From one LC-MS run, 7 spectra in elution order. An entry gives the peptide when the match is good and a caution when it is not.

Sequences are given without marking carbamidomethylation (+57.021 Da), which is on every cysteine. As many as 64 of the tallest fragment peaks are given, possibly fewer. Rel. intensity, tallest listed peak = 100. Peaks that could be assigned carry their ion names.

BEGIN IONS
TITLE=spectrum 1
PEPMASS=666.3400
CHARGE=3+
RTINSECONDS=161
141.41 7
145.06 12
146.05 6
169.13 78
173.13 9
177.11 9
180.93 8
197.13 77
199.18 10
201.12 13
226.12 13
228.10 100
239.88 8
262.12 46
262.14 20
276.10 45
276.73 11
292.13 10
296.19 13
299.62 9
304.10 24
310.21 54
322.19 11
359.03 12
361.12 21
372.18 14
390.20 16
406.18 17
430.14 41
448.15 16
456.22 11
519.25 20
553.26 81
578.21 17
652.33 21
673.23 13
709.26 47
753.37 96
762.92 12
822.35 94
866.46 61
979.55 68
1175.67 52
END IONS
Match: unknown
Neutral mass: 1995.998 Da

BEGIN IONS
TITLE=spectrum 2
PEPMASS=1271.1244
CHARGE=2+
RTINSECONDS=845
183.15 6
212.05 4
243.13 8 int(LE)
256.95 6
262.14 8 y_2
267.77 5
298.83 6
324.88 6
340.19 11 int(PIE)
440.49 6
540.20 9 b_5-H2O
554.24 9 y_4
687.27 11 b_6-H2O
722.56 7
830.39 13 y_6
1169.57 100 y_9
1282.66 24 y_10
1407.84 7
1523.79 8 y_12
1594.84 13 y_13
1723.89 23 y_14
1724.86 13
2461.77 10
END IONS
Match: ENEQGFLEAQIIPIEYLEYDK
Confidence: 90%
Also possible: none
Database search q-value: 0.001
Neutral mass: 2540.234 Da

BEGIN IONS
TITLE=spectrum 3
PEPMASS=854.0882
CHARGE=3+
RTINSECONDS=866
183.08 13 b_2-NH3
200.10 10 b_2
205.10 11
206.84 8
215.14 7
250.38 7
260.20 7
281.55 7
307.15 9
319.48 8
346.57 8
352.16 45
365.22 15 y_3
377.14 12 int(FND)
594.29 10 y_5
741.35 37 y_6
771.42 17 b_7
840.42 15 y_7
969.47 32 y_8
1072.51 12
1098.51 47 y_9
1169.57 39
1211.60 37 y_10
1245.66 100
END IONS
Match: AQLHHAIMSSSSVIEEVFNDFAK
Confidence: 65%
Also possible: AQLHHAIM[Oxidation]SASSVIEEVFNDFAK (25%)
Another sequence also explains some of the peaks.
Neutral mass: 2559.243 Da

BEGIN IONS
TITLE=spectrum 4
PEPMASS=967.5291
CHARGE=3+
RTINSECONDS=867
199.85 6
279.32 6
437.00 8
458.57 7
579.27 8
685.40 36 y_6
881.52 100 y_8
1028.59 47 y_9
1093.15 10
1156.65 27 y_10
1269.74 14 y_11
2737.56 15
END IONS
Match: GSIGSMGKPVEGFLVTAIQFPVPIVNSR
Confidence: 45%
Also possible: GSIGSM[Oxidation]GKPIEGFLVAAIQFPVPIVNSR (15%)
Another sequence also explains some of the peaks.
Neutral mass: 2899.565 Da

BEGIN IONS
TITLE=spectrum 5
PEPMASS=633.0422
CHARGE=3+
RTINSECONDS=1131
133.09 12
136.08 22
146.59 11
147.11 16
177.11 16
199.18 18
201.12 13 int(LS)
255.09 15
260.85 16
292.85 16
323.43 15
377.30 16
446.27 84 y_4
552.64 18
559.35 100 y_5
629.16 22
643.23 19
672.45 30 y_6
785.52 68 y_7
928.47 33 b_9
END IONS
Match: AKLEDLSGNIAILIGTLR
Confidence: 90%
Also possible: none
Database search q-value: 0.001
Neutral mass: 1896.105 Da

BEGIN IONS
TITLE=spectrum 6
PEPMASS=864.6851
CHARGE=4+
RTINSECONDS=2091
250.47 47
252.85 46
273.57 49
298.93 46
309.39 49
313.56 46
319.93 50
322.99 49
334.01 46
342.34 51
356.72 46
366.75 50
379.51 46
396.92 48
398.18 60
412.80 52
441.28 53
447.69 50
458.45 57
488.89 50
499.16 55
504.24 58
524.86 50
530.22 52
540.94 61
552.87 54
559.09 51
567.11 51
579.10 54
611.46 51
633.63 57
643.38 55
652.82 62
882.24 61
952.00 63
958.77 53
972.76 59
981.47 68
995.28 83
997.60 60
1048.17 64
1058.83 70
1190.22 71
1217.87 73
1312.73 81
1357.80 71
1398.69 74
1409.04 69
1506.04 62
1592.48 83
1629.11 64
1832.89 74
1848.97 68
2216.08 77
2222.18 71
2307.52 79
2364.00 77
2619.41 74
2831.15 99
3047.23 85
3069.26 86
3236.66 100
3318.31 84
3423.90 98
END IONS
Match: no reliable match
Neutral mass: 3454.711 Da

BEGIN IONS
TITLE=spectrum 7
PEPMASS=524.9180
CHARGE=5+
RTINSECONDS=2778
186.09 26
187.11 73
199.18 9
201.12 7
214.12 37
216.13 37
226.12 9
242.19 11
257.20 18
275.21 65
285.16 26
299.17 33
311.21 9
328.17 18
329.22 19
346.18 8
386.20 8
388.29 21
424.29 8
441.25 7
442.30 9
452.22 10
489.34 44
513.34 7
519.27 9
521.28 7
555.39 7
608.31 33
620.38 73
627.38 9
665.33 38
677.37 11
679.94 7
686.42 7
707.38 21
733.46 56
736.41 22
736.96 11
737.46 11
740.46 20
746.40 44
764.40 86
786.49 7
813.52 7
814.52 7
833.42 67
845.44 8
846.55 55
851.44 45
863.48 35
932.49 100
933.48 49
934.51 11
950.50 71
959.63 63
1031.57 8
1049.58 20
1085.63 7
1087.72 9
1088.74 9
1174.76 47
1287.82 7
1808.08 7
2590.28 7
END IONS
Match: no peptide assigned
Neutral mass: 2619.554 Da

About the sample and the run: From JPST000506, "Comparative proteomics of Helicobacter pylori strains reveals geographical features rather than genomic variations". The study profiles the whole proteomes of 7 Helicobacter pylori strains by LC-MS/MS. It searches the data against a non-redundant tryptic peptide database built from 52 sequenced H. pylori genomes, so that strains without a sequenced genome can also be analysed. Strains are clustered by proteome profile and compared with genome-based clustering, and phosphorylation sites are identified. Digestion of the proteins employed trypsin.